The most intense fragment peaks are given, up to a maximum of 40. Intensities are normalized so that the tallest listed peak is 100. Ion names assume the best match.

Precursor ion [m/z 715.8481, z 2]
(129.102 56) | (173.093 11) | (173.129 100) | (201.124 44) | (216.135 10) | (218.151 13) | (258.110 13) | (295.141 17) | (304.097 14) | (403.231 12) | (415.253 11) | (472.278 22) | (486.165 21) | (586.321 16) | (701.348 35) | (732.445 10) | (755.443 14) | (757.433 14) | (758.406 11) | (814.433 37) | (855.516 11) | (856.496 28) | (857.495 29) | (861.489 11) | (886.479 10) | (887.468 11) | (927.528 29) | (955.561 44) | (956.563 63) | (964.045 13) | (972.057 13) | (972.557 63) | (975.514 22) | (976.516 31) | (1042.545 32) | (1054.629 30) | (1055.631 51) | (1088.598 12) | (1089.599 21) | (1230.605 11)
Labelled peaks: 472.28 -> y4, 586.32 -> y5, 701.35 -> y6, 814.43 -> y7, 1042.55 -> y9, 1230.61 -> y11, 258.11 -> b3, 129.10 -> y1-18, 486.17 -> b5-18, 173.09 -> a2, 304.10 -> int GMD
Proposed peptide: EAGMDLIDNPEVK, 0.99
Mods: none | Theoretical neutral mass: 1429.6759 Da | Precursor mass error: +4.0 ppm | Share of listed intensity explained: 27% | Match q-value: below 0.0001 | Source protein: TATA-box-binding protein (tbp, Q6M0L3) | Residues: 85-97 | Organism: Methanococcus maripaludis
Looks chimeric with: TVTAIRDVVVIDESKINAKA, charge 3, m/z 714.75; its peaks: 201.12 -> b2, 218.15 -> y2, 403.23 -> y4, 856.50 -> b8, 955.56 -> b9, 975.51 -> y9, 1054.63 -> b10, 1088.60 -> y10

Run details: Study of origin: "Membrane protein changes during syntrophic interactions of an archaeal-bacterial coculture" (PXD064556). The study's record names Nitratidesulfovibrio vulgaris str. Hildenborough and Methanococcus maripaludis S2. Experimental condition: treatment: monoculture; material: whole cells; medium: CCMA medium, anaerobic, 37 °C; time: stationary phase. Digestion was done with trypsin. Spectra from Orbitrap Exploris 480, fragmentation method HCD.